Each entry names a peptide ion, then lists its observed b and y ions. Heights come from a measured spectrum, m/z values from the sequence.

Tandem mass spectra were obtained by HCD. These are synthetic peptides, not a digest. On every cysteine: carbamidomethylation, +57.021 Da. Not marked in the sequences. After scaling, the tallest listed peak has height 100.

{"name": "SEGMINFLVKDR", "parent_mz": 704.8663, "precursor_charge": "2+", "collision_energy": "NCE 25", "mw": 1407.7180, "m_z": [175.119,217.082,274.103,290.146,405.144,418.241,446.256,502.798,517.309,518.228,568.318,596.829,630.393,632.271,661.350,777.462,779.339,891.505,892.423,991.492,1004.589,1135.629,1192.651,1234.614], "abundance": [22,18,36,12,35,26,3,20,23,13,13,100,26,3,9,24,7,89,3,3,48,4,25,15], "assignment": ["y1+","b2+","b3+","y2+","b4+","y3+","y7++","y8++","y4+","b5+","y9++","y10++","y5+","b6+","y11++","y6+","b7+","y7+","b8+","b9+","y8+","y9+","y10+","b11+"]}

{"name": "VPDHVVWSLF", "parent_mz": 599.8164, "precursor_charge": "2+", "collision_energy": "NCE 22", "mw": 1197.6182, "m_z": [166.086,279.170,366.202,417.219,449.214,460.735,517.277,548.283,550.282,552.282,647.351,651.350,833.430,920.462,1033.547,1099.557], "abundance": [100,44,14,5,4,25,62,18,8,20,36,3,34,65,64,2], "assignment": ["y1+","y2+","y3+","b7++","b4+","b8++","b9++","b5+","y9++","y4+","b6+","y5+","b7+","b8+","b9+","y9+"]}

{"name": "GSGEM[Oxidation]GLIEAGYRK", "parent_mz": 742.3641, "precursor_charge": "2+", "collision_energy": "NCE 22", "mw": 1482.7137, "m_z": [147.113,303.214,331.125,466.277,478.160,523.299,577.305,594.336,641.827,648.266,669.311,670.337,713.853,723.378,761.350,836.462,890.392,949.547,961.430,1006.568,1153.603,1337.615], "abundance": [6,12,8,7,17,32,57,62,14,26,25,65,19,100,26,80,30,11,8,46,25,9], "assignment": ["y1+","y2+","b4+","y3+","b5+","y4+","y10++","y5+","y11++","b7+","b13++","y12++","y13++","y6+","b8+","y7+","b9+","y8+","b10+","y9+","y10+","b13+"]}

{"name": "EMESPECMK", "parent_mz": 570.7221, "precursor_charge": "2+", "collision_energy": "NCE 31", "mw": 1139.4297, "m_z": [147.113,261.090,278.153,332.643,376.159,390.133,438.184,567.227,664.279,751.311,880.354], "abundance": [13,15,6,28,7,3,27,13,100,53,40], "assignment": ["y1+","b2+","y2+","y5++","y6++","b3+","y3+","y4+","y5+","y6+","y7+"]}